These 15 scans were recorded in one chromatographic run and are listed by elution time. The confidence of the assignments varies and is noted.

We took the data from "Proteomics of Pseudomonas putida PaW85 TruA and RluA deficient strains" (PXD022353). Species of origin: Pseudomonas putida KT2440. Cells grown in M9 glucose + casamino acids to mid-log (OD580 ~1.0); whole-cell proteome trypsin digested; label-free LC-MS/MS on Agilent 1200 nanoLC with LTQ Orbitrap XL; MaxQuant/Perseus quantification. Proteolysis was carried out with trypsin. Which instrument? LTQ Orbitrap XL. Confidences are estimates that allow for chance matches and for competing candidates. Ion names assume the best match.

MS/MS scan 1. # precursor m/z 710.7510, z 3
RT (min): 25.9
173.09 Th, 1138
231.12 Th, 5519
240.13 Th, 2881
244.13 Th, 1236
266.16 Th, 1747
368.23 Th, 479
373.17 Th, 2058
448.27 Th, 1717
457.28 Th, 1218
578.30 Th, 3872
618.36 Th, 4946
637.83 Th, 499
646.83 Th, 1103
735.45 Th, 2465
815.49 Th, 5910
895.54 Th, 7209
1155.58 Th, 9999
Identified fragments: 457.28: y(5); 895.54: y(10); 448.27: y(10)^2; 815.49: y(18)^2; 173.09: b(2) +TA; 244.13: b(3) +A; 373.17: b(4) +E; 618.36: b(13)^2; 240.13: internal-PAA; 368.23: internal-KPAA
Best hit: TAAEKPAAKPAAKPAAAKPAAAK
Match probability: 0.90
Also possible: nothing close
Mods: none

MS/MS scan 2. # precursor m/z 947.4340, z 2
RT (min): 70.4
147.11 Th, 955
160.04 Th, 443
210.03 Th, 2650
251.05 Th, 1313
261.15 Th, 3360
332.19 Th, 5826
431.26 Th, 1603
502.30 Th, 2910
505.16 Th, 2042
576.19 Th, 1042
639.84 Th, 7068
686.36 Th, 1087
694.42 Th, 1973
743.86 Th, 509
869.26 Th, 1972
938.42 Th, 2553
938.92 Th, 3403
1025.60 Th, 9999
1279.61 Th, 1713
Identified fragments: 147.11: y(1) +K; 261.15: y(2) +N; 332.19: y(3) +A; 431.26: y(4) +V; 502.30: y(5) +A; 1025.60: y(10); 686.36: y(13)^2 +AC[+57.0215]D; 743.86: y(14)^2 +D; 869.26: b(7); 505.16: b(4)-18; 576.19: b(5)-18; 938.42: prec-18^2; 938.92: prec-17^2
Best hit: EYDDAC[+57.0215]DPKQAVAVANK
Match probability: 0.99
Also possible: nothing close
Mods: carbamidomethylation on C6

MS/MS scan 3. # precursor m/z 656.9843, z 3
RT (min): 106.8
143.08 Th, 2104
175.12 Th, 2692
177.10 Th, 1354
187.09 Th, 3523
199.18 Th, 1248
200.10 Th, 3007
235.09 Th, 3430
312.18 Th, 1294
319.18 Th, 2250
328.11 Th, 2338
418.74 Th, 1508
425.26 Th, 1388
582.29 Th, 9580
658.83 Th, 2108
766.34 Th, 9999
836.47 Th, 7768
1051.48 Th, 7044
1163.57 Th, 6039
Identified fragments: 175.12: y(1) +R; 312.18: y(2) +H; 425.26: y(3) +I; 836.47: y(7); 418.74: y(7)^2; 1163.57: y(10) +PDD; 582.29: y(10)^2; 143.08: b(2) +AA; 200.10: b(3) +G; 328.11: internal-DPD
Best hit: AAGFTTAADPDDPSQVIHR
Match probability: 0.90
Also possible: nothing close
Mods: none

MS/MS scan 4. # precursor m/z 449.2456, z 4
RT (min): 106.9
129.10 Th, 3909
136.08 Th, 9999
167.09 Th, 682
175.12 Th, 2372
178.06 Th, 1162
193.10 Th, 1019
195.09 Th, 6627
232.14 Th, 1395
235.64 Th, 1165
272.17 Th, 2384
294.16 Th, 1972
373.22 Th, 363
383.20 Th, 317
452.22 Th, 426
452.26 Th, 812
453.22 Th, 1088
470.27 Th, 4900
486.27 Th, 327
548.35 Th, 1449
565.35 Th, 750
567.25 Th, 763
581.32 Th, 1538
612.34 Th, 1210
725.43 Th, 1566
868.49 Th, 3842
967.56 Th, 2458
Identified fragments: 175.12: y(1) +R; 272.17: y(2) +P; 373.22: y(3) +T; 470.27: y(4) +P; 235.64: y(4)^2; 195.09: b(2) +GH; 294.16: b(3) +V; 581.32: b(11)^2; 452.26: y(4)-18; 167.09: a(2); 136.08: imm. Y
Best hit: GHVSLVRPLSDYPTPR
Match probability: 0.90
Also possible: nothing close
Mods: none

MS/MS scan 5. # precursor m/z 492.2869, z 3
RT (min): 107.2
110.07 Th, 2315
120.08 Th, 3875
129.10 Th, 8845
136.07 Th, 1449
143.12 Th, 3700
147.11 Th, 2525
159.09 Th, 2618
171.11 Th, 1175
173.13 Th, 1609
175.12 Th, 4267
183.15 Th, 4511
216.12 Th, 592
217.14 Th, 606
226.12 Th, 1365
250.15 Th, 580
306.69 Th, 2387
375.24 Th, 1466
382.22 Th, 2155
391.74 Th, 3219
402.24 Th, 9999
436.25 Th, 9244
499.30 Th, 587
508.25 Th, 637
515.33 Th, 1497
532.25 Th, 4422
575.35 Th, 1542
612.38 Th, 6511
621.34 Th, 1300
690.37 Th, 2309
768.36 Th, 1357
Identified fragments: 175.12: y(1) +R; 402.24: y(4) +GGI; 515.33: y(5) +L; 612.38: y(6) +P; 306.69: y(6)^2; 171.11: b(2) +GL; 508.25: b(5) +AHE; 621.34: b(6) +I; 143.12: a(2); 110.07: imm. H
Best hit: GLAHEIKNPLGGIR
Match probability: 0.99
Also possible: nothing close
Mods: none

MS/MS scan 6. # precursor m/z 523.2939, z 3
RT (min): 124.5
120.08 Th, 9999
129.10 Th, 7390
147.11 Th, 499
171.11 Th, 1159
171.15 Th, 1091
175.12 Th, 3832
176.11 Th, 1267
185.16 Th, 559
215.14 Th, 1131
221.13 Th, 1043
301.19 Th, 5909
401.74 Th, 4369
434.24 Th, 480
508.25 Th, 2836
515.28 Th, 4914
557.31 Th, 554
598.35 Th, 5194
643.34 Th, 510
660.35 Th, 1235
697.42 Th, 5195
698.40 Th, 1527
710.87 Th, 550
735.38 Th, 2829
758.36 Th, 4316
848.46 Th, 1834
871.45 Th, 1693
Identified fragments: 147.11: y(1) +K; 301.19: y(3) +PG; 643.34: y(6) +DLN; 758.36: y(7) +D; 871.45: y(8) +L; 598.35: b(6); 697.42: b(7) +V; 129.10: y(1)-18
Best hit: KPTGTLVLDDLNPGK
Match probability: 0.90
Also possible: nothing close
Mods: none

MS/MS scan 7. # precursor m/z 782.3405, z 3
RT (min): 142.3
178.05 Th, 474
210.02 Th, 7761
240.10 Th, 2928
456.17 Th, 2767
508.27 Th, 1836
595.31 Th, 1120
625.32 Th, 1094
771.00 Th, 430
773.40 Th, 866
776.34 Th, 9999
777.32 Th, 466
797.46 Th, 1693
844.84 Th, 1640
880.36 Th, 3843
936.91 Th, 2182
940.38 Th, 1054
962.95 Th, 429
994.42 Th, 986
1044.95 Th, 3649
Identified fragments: 508.27: y(3) +WFR; 940.38: y(7); 844.84: y(13)^2; 880.36: y(14)^2 +A; 936.91: y(15)^2 +L; 994.42: y(16)^2 +D; 1044.95: y(17)^2 +T; 240.10: b(2)-17; 456.17: b(4)-17; 776.34: prec-18^3
Best hit: QQTDLAYRNEADSDDDWFR
Match probability: 0.90
Also possible: nothing close
Mods: none

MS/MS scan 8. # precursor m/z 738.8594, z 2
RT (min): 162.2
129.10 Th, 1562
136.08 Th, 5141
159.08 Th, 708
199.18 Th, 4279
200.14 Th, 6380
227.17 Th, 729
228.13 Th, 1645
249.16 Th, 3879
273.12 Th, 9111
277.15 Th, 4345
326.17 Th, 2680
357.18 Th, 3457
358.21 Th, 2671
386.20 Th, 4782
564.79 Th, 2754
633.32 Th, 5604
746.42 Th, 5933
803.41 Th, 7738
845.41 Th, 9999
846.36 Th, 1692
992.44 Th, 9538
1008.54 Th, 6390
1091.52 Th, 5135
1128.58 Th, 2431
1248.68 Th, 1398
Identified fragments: 992.44: y(8); 1091.52: y(9) +V; 159.08: b(2) +SA; 273.12: b(3) +N; 386.20: b(4) +I; 129.10: y(1)-18; 358.21: a(4)
Best hit: SANIVFPDANWDK
Match probability: 0.90
Also possible: nothing close
Mods: none
Further peaks fit a co-eluting peptide: LENLYVLAASQTR (2+, m/z 739.40): 357.18: b(3); 633.32: b(5); 746.42: y(7); 1008.54: y(9)

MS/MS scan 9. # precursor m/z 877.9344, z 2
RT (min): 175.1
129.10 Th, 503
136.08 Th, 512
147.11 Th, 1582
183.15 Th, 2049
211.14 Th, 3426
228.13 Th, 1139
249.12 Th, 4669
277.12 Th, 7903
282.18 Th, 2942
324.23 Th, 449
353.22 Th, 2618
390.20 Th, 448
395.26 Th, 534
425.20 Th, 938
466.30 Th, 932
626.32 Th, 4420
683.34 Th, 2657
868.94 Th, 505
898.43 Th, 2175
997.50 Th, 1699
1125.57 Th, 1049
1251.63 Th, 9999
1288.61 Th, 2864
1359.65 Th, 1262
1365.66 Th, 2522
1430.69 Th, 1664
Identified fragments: 147.11: y(1) +K; 425.20: y(3) +YD; 1251.63: y(10); 626.32: y(10)^2; 1365.66: y(11) +N; 683.34: y(11)^2; 277.12: b(2) +EF; 390.20: b(3) +I; 129.10: y(1)-18; 249.12: a(2); 228.13: internal-IN; 136.08: imm. Y
Best hit: EFINPEIDKLMYDK
Match probability: 0.90
Also possible: nothing close
Mods: none
Further peaks fit a co-eluting peptide: LPLAAYQVSGEYAMIK (2+, m/z 877.46): 211.14: b(2); 324.23: b(3); 395.26: b(4); 466.30: b(5); 898.43: y(8); 997.50: y(9); 1288.61: y(11); 1359.65: y(12); 1430.69: y(13)

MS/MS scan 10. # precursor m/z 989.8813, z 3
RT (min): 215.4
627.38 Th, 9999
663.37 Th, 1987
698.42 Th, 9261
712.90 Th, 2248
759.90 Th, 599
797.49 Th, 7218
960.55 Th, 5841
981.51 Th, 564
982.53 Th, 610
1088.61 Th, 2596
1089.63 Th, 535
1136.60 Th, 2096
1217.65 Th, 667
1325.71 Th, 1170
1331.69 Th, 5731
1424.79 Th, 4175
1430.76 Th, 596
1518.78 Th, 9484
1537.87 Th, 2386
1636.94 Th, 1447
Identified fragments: 627.38: y(5); 698.42: y(6) +A; 797.49: y(7) +V; 960.55: y(8) +Y; 1088.61: y(9) +Q; 1217.65: y(10) +E; 1331.69: y(11) +N; 1430.76: y(12) +V; 1325.71: b(12); 663.37: b(12)^2; 1424.79: b(13) +V; 712.90: b(13)^2; 1537.87: b(14) +L; 1636.94: b(15) +V
Best hit: AILSAPQRPDYLVLVNEQYVAPEILR
Match probability: 0.90
Also possible: nothing close
Mods: none

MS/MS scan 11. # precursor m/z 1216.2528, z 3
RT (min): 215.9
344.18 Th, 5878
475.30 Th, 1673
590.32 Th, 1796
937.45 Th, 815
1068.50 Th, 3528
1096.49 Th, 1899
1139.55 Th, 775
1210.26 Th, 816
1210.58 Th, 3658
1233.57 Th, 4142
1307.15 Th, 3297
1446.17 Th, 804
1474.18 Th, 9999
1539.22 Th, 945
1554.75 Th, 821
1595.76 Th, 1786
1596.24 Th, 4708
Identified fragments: 475.30: y(4); 590.32: y(5) +D; 1096.49: y(10); 1233.57: y(11) +H; 937.45: y(18)^2; 1068.50: y(20)^2 +YV; 1474.18: y(27)^2; 1595.76: y(29)^2 +DK; 1139.55: y(31)^3 +LL; 344.18: b(3) +TEL; 1210.26: prec-18^3; 1210.58: prec-17^3
Best hit: TELLDKGYDFTLDYVGEVAGNLHGGYNDDKTAR
Match probability: 0.90
Also possible: nothing close
Mods: none

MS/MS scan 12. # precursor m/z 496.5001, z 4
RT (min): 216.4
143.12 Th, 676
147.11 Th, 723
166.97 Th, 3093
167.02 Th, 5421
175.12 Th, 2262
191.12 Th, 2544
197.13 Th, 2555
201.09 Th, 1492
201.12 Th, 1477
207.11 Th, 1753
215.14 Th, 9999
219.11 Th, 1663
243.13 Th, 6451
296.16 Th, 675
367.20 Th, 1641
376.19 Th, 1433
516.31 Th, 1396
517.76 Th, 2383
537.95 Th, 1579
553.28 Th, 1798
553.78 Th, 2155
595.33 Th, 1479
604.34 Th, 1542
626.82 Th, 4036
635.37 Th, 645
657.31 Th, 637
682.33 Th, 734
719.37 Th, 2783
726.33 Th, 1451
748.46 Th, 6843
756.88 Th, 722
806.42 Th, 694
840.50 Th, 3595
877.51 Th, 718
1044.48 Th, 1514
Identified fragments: 147.11: y(1) +K; 604.34: y(5); 719.37: y(6) +D; 517.76: y(9)^2 +SDL; 553.28: y(10)^2 +A; 626.82: y(11)^2 +F; 243.13: b(2) +EL; 682.33: y(12)-17^2; 296.16: b(3)-18; 367.20: b(4)-18; 215.14: a(2); 191.12: internal-AF-28; 201.09: internal-EA; 219.11: internal-AF; 553.78: y(10)^2 iso1
Best hit: ELAAFAQFASDLDEATRK
Match probability: 0.90
Also possible: nothing close
Mods: none

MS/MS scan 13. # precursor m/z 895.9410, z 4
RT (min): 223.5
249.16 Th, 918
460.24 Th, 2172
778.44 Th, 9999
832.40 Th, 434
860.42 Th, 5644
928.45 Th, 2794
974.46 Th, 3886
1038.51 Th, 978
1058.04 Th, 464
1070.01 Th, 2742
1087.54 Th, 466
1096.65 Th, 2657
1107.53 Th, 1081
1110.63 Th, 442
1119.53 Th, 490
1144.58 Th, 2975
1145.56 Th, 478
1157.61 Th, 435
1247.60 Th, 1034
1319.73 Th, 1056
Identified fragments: 860.42: y(8); 974.46: y(9) +N; 1087.54: y(10) +I; 1144.58: y(11) +G; 1038.51: y(20)^2; 928.45: b(16)^2; 1070.01: b(19)^2 +PEG; 1119.53: b(20)^2 +V; 1247.60: b(23)^2 +AQG; 1145.56: b(32)^3
Best hit: DKMVEEM[+15.9949]GLELITHVNPEGVAQGINPFTHGSSK
Match probability: 0.45
Also possible: DKM[+15.9949]VEEMGLELITHVNPEGVAQGINPFTHGSSK 0.45

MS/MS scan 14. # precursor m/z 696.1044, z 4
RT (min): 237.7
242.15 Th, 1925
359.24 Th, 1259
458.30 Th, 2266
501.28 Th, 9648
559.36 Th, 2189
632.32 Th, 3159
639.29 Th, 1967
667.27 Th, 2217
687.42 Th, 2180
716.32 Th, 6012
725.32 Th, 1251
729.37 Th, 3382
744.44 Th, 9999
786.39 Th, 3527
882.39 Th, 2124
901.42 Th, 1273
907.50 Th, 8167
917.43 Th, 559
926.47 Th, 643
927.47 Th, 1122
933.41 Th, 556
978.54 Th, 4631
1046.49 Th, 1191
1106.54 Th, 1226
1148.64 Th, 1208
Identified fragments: 359.24: y(3) +LAR; 458.30: y(4) +V; 559.36: y(5) +T; 687.42: y(6) +Q; 744.44: y(7) +G; 907.50: y(8) +Y; 978.54: y(9) +A; 1148.64: y(11) +GL; 639.29: b(11)^2; 725.32: b(13)^2 +AT; 716.32: b(13)-18^2; 242.15: internal-LAG
Best hit: NPFHPFSSFDTATLAGLAYGQTVLAR
Match probability: 0.90
Also possible: nothing close
Mods: none

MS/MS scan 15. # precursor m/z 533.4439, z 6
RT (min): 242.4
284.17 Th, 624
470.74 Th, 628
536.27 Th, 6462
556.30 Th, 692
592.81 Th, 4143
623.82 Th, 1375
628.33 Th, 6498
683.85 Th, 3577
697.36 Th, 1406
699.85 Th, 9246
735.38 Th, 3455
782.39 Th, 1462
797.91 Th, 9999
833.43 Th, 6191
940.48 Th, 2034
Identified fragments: 284.17: y(2) +HK; 697.36: y(6); 940.48: y(8) +DK; 470.74: y(8)^2; 536.27: y(9)^2 +M; 592.81: y(10)^2 +L; 628.33: y(11)^2 +A; 797.91: b(15)^2; 833.43: b(16)^2 +A; 683.85: y(12)-17^2
Best hit: PVPHDLLADLHVTADAFQALMDKDQGLHK
Match probability: 0.90
Also possible: nothing close
Mods: none